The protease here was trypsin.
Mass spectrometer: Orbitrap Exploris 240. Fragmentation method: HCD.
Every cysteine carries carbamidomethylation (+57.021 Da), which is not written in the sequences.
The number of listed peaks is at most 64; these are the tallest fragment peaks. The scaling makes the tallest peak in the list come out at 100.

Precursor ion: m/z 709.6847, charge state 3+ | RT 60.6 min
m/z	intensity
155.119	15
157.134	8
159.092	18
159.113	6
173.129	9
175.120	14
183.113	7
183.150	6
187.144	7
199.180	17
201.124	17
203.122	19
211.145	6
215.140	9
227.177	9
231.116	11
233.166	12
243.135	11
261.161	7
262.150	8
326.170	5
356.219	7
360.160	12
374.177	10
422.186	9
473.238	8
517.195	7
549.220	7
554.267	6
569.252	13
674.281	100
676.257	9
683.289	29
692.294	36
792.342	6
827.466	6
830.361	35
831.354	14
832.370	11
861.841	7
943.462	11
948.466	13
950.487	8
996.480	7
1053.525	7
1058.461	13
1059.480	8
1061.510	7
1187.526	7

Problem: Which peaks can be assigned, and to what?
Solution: 175.120 -> y1+ +R, 262.150 -> y2+ +S, 422.186 -> y3+ +C, 569.252 -> y4+ +F, 683.289 -> y5+ +N, 830.361 -> y6+ +F, 943.462 -> y7+ +L, 1058.461 -> y8+ +D, 1187.526 -> y9+ +E, 231.116 -> b2+ +VM, 360.160 -> b3+ +E, 473.238 -> b4+ +L, 203.122 -> a2+, 356.219 -> internal-ELL, 374.177 -> internal-MEL

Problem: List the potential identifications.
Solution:
- VMELLGPSLEDLFNFCSR | 0.99

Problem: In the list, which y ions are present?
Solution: y1, y2, y3, y4, y5, y6, y7, y8 and y9.

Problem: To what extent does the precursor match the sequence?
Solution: A theoretical m/z of 709.6798 puts the error at +6.9 ppm.